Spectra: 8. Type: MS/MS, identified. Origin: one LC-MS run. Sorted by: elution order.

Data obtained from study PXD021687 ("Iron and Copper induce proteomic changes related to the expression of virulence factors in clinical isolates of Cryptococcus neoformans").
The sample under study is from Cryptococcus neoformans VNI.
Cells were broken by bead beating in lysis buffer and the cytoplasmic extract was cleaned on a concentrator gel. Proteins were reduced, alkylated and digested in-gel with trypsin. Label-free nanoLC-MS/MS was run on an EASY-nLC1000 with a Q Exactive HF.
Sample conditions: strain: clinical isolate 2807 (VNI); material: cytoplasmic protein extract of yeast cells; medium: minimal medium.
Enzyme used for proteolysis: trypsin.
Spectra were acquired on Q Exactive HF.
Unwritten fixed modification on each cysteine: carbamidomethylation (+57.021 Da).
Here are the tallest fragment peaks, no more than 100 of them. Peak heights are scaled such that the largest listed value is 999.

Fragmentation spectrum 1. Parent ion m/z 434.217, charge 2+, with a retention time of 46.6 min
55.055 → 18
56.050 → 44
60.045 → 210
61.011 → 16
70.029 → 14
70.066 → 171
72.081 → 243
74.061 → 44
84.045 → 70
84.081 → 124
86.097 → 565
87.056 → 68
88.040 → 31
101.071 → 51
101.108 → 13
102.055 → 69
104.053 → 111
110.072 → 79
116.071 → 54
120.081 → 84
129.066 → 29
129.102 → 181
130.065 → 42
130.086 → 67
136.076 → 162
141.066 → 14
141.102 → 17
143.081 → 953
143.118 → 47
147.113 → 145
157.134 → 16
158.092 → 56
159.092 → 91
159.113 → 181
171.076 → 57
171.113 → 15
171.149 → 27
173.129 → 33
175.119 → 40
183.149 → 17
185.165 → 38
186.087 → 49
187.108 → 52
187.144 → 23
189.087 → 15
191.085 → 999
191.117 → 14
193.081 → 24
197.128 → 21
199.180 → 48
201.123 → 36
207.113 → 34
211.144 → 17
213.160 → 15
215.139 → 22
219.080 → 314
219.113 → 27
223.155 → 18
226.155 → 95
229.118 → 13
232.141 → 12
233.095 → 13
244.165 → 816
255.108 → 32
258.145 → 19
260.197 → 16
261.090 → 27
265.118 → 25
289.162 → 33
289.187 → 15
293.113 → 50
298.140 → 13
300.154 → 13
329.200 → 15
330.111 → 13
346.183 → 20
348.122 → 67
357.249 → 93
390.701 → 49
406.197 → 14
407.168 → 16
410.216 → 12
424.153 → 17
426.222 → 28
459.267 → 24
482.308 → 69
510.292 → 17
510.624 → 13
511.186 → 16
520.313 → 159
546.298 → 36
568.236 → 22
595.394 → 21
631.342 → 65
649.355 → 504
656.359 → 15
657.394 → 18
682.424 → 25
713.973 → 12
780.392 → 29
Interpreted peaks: 60.045 (a1+); 70.066 (imm(P)); 84.045 (imm(E-H2O)); 84.081 (imm(K-NH3)); 86.097 (imm(L/I)); 101.108 (imm(K)); 102.055 (imm(E)); 104.053 (imm(M)); 129.102 (y1-H2O+); 130.086 (y1-NH3+); 136.076 (imm(Y)); 147.113 (y1+); 183.149 (internal LP-CO); 191.085 (a2+); 211.144 (internal LP); 219.080 (b2+); 226.155 (y2-H2O+); 233.095 (internal ME-CO); 244.165 (y2+); 261.090 (internal ME); 265.118 (internal EY-CO); 293.113 (internal EY); 330.111 (b3-H2O+); 348.122 (b3+); 357.249 (y3+); 390.701 (y6++); 406.197 (internal EYL); 424.153 (internal MEY); 511.186 (b4+); 520.313 (y4+); 631.342 (y5-H2O+); 649.355 (y5+); 780.392 (y6+)
Match: SMEYLPK (0.99)
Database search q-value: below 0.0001
From protein: Glutamate decarboxylase (CNAG_05260, J9VJW5)

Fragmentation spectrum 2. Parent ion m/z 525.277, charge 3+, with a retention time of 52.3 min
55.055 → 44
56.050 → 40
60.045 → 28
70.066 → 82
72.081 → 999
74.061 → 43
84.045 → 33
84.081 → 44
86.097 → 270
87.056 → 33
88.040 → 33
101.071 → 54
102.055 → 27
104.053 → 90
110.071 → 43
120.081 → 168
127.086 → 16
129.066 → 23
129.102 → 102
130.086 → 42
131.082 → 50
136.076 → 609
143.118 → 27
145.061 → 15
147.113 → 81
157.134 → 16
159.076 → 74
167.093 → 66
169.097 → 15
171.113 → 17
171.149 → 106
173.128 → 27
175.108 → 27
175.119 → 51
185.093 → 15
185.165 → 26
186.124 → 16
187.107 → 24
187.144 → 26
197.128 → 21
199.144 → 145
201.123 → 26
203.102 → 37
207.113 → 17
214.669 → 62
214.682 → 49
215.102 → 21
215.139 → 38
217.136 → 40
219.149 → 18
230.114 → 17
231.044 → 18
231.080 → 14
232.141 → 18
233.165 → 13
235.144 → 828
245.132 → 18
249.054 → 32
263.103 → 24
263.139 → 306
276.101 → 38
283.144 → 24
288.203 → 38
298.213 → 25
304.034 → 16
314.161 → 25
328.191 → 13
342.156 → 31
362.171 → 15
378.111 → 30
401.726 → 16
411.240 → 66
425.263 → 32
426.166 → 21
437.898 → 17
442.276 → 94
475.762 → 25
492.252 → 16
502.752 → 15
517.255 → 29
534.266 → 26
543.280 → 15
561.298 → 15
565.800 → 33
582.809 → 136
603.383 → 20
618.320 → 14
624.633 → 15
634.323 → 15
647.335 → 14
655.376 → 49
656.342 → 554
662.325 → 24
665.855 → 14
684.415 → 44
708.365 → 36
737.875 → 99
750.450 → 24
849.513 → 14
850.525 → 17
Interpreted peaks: 70.066 (imm(P)); 72.081 (imm(V)); 84.045 (imm(E-H2O)); 84.081 (imm(K-NH3)); 86.097 (imm(L/I)); 88.040 (imm(D)); 102.055 (imm(E)); 110.071 (imm(H)); 120.081 (imm(F)); 136.076 (imm(Y)); 143.118 (internal LG-CO); 171.113 (internal LG); 175.119 (y1+); 186.124 (internal GK); 187.107 (internal DV-CO); 215.102 (internal DV); 232.141 (y2+); 235.144 (a2+); 263.103 (internal FD); 263.139 (b2+); 362.171 (internal FDV); 411.240 (y8++); 426.166 (internal YFD); 437.898 (y12+++); 442.276 (y4+); 475.762 (y9++); 492.252 (y13+++); 582.809 (y11++); 647.335 (y12-H2O++); 656.342 (y12++); 684.415 (y7+); 737.875 (y13++)
Match: VYFDVEHGGKPLGR (0.99)
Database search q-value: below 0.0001
From protein: Peptidyl-prolyl cis-trans isomerase (CNAG_03486, J9VTG3)

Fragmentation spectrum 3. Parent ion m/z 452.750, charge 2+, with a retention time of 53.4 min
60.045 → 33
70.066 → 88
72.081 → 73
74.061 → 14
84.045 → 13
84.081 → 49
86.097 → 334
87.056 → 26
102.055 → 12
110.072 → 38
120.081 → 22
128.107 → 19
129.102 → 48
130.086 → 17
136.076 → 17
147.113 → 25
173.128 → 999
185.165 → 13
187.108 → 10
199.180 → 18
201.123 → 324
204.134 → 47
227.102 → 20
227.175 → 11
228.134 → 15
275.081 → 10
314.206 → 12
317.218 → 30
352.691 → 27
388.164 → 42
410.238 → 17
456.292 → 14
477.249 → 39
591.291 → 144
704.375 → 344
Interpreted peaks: 60.045 (a1+); 84.081 (imm(K-NH3)); 86.097 (imm(L/I)); 87.056 (imm(N)); 129.102 (y1-H2O+); 130.086 (y1-NH3+); 147.113 (y1+); 173.128 (a2+); 187.108 (y2-NH3+); 199.180 (internal II-CO); 201.123 (b2+); 204.134 (y2+); 227.175 (internal II); 228.134 (internal IN); 275.081 (internal NC); 314.206 (b3+); 317.218 (y3+); 352.691 (y6++); 388.164 (internal INC); 410.238 (b4-H2O+); 477.249 (y4+); 591.291 (y5+); 704.375 (y6+)
Match: SIINCLGK (0.99)
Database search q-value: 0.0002
From protein: Chitin deacetylase 1 (CDA1, J9VPD7)

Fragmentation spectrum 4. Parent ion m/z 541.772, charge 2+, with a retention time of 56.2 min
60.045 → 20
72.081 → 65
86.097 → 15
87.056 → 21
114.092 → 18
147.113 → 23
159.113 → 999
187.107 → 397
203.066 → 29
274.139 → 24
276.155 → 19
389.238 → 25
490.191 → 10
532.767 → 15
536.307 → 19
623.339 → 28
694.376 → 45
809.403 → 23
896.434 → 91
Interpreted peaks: 60.045 (a1+); 72.081 (imm(V)); 86.097 (imm(L/I)); 147.113 (y1+); 159.113 (a2+); 187.107 (b2+); 203.066 (internal SD); 274.139 (b3+); 276.155 (y2+); 389.238 (y3+); 532.767 (parent-H2O++); 536.307 (y4+); 623.339 (y5+); 694.376 (y6+); 809.403 (y7+); 896.434 (y8+)
Match: SVSDASFLEK (0.99)
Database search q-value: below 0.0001
From protein: NAD-specific glutamate dehydrogenase (CNAG_00879, J9VU39)

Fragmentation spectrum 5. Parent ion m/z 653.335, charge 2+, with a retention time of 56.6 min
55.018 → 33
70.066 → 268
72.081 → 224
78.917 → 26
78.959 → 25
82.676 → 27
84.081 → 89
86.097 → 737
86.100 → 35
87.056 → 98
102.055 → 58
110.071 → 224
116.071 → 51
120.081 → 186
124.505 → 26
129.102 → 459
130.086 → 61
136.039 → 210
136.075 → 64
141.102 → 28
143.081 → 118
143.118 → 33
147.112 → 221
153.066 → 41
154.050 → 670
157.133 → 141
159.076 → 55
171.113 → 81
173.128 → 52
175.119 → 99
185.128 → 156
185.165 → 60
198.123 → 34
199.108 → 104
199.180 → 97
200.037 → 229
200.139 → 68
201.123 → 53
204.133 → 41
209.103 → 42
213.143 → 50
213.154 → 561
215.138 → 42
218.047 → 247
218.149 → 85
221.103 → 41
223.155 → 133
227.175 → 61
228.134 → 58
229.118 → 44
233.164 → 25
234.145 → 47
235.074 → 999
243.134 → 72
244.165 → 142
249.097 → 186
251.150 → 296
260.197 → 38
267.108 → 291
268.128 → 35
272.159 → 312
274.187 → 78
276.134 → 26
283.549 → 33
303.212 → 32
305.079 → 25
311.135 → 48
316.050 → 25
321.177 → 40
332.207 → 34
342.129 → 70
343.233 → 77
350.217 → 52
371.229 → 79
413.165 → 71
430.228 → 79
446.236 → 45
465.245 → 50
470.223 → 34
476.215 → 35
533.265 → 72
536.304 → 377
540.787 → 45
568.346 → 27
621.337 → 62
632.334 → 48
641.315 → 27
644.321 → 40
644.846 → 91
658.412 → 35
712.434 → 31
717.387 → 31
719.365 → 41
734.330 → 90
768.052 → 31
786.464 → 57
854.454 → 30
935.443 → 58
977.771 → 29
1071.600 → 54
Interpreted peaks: 72.081 (imm(V)); 86.097 (imm(L/I)); 102.055 (imm(E)); 159.076 (b2+); 175.119 (y1+); 244.165 (a3+); 272.159 (b3+); 274.187 (y2+); 343.233 (a4+); 371.229 (b4+); 446.236 (y4+); 533.265 (y5+); 632.334 (y6+); 644.321 (parent-H2O++); 719.365 (y7+); 935.443 (y9+)
Match: TGLVSESVSGDVR (0.99)
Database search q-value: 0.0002
From protein: Fatty acid synthase subunit beta, fungi type (CNAG_02099, J9VVH4)

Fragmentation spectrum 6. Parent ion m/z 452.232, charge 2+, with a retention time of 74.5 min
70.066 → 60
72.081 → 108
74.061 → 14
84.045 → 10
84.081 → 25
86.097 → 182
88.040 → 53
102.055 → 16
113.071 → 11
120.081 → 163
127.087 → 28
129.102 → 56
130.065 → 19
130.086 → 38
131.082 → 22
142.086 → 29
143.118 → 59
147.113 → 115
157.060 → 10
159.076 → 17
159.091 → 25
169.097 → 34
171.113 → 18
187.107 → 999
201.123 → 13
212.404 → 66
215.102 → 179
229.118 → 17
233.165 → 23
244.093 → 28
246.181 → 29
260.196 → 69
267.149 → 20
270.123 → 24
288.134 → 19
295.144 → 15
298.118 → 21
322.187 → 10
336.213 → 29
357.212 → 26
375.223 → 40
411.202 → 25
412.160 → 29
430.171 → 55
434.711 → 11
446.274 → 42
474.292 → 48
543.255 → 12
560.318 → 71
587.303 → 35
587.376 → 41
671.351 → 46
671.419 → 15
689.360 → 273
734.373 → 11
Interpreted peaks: 72.081 (imm(V)); 84.045 (imm(E-H2O)); 84.081 (imm(K-NH3)); 86.097 (imm(L/I)); 88.040 (a1+); 102.055 (imm(E)); 129.102 (y1-H2O+); 130.086 (y1-NH3+); 147.113 (y1+); 159.091 (imm(W)); 187.107 (a2+); 201.123 (internal VE-CO); 215.102 (b2+); 229.118 (internal VE); 244.093 (internal EN); 260.196 (y2+); 412.160 (internal ENW-H2O); 430.171 (internal ENW); 446.274 (y3+); 543.255 (internal ENWL); 560.318 (y4+); 671.351 (y5-H2O+); 689.360 (y5+)
Match: DVENWLK (0.99)
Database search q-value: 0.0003
From protein: Aminopeptidase 2 (CNAG_04009, J9VLP9)

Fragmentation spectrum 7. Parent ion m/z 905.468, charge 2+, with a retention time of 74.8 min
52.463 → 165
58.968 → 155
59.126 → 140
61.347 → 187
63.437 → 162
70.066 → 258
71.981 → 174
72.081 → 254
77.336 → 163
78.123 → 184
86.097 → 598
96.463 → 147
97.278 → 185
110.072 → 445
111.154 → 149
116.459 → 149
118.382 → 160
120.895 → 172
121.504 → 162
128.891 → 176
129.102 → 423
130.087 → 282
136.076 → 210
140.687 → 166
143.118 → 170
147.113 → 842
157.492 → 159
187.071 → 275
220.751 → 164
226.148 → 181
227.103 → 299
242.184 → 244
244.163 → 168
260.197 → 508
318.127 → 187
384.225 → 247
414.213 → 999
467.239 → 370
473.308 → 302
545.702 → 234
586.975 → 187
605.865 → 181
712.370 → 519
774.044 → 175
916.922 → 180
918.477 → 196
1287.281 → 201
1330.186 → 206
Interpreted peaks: 70.066 (imm(P)); 72.081 (imm(V)); 86.097 (imm(L/I)); 129.102 (y1-H2O+); 130.087 (y1-NH3+); 136.076 (imm(Y)); 147.113 (y1+); 260.197 (y2+); 467.239 (b3+); 473.308 (y4+)
Match: YFRPPYGNINDNVLK (0.90)
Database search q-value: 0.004
From protein: Deacetylase (CNAG_06291, J9VYM3)

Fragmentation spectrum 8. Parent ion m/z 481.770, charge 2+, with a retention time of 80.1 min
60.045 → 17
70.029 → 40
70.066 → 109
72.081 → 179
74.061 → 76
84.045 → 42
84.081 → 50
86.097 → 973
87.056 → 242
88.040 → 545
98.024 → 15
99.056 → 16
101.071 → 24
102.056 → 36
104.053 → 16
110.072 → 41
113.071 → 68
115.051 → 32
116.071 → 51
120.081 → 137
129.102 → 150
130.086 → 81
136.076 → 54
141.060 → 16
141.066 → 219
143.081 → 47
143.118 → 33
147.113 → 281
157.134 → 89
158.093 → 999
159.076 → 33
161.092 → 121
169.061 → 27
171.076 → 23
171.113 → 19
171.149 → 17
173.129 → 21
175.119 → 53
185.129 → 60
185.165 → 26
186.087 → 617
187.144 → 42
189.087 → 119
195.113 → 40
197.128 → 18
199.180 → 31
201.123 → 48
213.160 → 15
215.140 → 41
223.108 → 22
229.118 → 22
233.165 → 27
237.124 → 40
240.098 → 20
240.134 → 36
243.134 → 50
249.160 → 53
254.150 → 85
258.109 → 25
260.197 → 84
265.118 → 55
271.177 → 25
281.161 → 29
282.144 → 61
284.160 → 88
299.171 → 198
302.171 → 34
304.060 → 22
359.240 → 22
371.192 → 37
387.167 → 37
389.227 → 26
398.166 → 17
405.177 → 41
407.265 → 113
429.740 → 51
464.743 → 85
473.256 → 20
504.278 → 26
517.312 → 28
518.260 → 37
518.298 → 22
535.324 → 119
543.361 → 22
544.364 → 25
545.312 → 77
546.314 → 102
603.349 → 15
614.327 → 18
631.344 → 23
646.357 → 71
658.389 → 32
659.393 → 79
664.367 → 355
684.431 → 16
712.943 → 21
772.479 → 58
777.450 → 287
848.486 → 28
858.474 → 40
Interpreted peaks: 84.045 (imm(E-H2O)); 84.081 (imm(K-NH3)); 86.097 (imm(L/I)); 87.056 (a1+); 101.071 (imm(Q)); 102.056 (imm(E)); 120.081 (imm(F)); 129.102 (y1-H2O+); 130.086 (y1-NH3+); 147.113 (y1+); 157.134 (internal AL-CO); 158.093 (a2+); 169.061 (b2-NH3+); 185.129 (internal AL); 186.087 (b2+); 215.140 (internal LE-CO); 240.098 (internal EQ-H2O); 243.134 (internal LE); 258.109 (internal EQ); 260.197 (y2+); 271.177 (a3+); 281.161 (b3-H2O+); 282.144 (b3-NH3+); 299.171 (b3+); 371.192 (internal LEQ); 387.167 (internal EQF-H2O); 389.227 (y6++); 405.177 (internal EQF); 407.265 (y3+); 473.256 (parent-NH3++); 517.312 (y4-H2O+); 518.260 (internal LEQF); 518.298 (y4-NH3+); 535.324 (y4+); 646.357 (y5-H2O+); 664.367 (y5+); 777.450 (y6+); 848.486 (y7+)
Match: NALEQFLK (0.99)
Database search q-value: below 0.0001
From protein: Inositol-3-phosphate synthase (INO1, J9VYL3)